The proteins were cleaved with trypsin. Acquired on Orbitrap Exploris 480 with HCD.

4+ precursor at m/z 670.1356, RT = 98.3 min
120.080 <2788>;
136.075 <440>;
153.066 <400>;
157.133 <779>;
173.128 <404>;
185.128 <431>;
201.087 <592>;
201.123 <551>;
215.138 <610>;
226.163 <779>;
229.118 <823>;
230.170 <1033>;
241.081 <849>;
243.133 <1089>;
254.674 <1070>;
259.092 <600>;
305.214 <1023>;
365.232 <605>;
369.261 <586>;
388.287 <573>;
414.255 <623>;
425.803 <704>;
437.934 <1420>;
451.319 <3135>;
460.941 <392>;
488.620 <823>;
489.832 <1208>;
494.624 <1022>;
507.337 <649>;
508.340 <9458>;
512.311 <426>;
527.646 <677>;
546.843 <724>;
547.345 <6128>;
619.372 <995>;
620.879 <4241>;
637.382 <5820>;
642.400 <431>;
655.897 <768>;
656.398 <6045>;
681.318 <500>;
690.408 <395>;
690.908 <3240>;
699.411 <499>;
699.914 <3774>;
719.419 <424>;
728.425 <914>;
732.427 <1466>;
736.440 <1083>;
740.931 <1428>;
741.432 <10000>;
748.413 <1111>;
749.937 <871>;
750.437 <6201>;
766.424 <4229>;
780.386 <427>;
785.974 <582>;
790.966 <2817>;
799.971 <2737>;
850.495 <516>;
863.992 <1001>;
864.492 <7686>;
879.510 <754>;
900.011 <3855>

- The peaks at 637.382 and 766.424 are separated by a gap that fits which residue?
  A gap of 129.042 fits glutamate (E), residue mass 129.043.

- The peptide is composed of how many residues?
  Number of residues: 16.

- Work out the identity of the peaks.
  y1 451.319, y1^2 226.163, y2 508.340, y2^2 254.674, y3 637.382, y4 766.424, y5 879.510, b1^2 369.261, b2^2 425.803, b3^2 489.832, b4^2 547.345, b5^2 620.879, b6^2 656.398, b7^2 699.914, b8^2 750.437, b9^2 799.971, b10^2 864.492, b11^2 900.011, y3-H2O 619.372, y4-H2O 748.413, b7-H2O^2 690.908, b8-H2O^2 741.432, b9-H2O^2 790.966, int(AL-CO) 157.133, int(TV-CO) 173.128, int(AL) 185.128, int(EA) 201.087, int(TV) 201.123, int(LE-CO) 215.138, int(VE) 229.118, int(EE-H2O) 241.081, int(LE) 243.133, int(EE) 259.092, imm F 120.080, cleaved tag 305.214

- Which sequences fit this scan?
  [TMTpro]-K[TMTpro]LQDFASTVEALEEGK[TMTpro] (high, 99%)

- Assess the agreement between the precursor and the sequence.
  -0.9 ppm, based on a calculated m/z of 670.1362.

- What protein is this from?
  Myosin-11 (MYH11, P35749), residues 1379 to 1394.

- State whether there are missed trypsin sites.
  The number of missed sites is 1: after K1.

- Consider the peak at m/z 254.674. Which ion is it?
  Assignment for m/z 254.674: y2^2, i.e. the last 2 residues (GK), charge 2+.